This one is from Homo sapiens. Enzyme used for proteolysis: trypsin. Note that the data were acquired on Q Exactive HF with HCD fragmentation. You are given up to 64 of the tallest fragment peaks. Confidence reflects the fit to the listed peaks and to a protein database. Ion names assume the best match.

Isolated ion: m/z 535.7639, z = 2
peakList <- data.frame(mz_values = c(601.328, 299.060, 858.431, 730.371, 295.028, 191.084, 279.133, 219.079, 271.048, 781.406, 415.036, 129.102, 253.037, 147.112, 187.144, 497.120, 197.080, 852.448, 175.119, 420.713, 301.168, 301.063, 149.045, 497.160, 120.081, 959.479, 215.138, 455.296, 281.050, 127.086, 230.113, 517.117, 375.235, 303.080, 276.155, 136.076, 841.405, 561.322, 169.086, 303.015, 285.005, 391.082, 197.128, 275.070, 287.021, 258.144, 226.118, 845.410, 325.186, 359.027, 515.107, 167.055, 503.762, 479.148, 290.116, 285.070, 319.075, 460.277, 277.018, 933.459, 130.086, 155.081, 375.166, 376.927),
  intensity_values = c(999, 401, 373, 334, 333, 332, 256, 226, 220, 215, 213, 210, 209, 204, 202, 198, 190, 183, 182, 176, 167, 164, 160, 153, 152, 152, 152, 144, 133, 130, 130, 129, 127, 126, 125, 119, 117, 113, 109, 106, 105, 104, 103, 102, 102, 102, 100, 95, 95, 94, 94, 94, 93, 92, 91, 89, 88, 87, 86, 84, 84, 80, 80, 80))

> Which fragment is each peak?
147.112 [y(1)], 276.155 [y(2)], 460.277 [y(4)], 561.322 [y(5)], 781.406 [y(7)], 852.448 [y(8)], 219.079 [b(2)], 290.116 [b(3)], 129.102 [y(1)-H2O], 130.086 [y(1)-NH3], 258.144 [y(2)-H2O], 155.081 [b(2)-CH4SO], 226.118 [b(3)-CH4SO], 191.084 [a(2)], 503.762 [p-CH4SO 2+], 136.076 [imm. Y]

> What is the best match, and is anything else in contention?
1) M(ox)AAGYTAIEK (prob. 0.99)

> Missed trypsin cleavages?
None.

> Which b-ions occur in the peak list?
b2 and b3.

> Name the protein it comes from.
Ephrin type-A receptor 2 (EPHA2, P29317), residues 926 to 935.

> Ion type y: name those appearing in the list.
y1, y2, y4, y5, y7 and y8.